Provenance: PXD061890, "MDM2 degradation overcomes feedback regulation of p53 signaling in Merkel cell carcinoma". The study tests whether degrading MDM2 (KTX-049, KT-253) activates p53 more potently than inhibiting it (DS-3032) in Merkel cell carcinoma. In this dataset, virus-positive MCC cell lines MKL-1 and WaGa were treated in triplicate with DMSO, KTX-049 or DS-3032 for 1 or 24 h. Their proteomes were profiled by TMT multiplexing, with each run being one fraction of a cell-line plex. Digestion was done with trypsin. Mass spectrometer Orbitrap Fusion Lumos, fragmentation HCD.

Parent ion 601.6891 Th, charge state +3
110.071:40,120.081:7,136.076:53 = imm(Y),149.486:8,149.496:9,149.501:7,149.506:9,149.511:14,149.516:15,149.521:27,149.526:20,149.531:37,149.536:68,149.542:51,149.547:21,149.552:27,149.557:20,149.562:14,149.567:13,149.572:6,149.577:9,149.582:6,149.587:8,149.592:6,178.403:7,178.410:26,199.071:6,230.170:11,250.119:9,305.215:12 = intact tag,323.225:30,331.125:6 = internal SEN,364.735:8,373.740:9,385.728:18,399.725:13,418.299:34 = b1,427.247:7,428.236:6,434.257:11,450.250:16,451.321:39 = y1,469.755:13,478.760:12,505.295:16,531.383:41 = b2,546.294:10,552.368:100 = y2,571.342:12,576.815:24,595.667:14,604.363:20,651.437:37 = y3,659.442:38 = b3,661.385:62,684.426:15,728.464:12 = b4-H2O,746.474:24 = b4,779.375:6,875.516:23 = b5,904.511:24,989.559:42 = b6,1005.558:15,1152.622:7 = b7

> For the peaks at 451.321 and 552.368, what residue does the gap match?
Gap: 101.047 | Match: threonine (T) | Residue mass: 101.048

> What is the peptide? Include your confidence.
[TMTpro]-LLQSENYVTK[TMTpro] [99%]

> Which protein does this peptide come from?
Calcium-binding protein 39-like (CAB39L, Q9H9S4), residues 216 to 225.

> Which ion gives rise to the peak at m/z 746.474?
Identity of m/z 746.474: b4 - the first 4 residues (LLQS), charge 1+.

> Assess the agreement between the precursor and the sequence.
Theory gives m/z 601.6884; the error is then +1.1 ppm.

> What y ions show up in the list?
y1, y2 and y3.